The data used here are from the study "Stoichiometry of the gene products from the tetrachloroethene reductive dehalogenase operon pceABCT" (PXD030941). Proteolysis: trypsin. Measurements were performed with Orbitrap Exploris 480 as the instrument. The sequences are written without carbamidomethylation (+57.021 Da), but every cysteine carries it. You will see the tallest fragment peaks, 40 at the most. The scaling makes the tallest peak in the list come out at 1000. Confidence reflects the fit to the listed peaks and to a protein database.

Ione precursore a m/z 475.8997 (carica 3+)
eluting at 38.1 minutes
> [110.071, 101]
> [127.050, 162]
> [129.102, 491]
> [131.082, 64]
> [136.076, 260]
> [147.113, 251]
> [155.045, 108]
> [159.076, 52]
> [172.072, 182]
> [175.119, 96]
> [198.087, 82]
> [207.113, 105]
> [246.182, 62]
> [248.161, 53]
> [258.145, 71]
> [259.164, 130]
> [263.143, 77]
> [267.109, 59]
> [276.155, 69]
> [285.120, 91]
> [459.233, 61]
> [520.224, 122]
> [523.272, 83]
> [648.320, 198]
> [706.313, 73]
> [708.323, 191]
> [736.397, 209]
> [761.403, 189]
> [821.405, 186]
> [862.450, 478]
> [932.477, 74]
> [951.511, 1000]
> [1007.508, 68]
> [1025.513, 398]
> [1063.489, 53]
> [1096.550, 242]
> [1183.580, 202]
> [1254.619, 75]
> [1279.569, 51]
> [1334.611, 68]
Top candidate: GNASAYTIKDEEK, 99%
Modified residues: none; Share of listed intensity explained: 54%; Residues whose order the peaks leave open: G1-N2, D10-E11
Ion assignments: y1-H2O 129.10, AS-CO internal 131.08, imm Y 136.08, y1 147.11, b2-NH3 155.05, AS internal 159.08, b2 172.07, y2-H2O 258.15, y2 276.16, y4 520.22, y5 648.32, y6 761.40, y7 862.45, y8-H2O 1007.51, y8 1025.51, y9 1096.55, y10 1183.58, y11 1254.62, b12 1279.57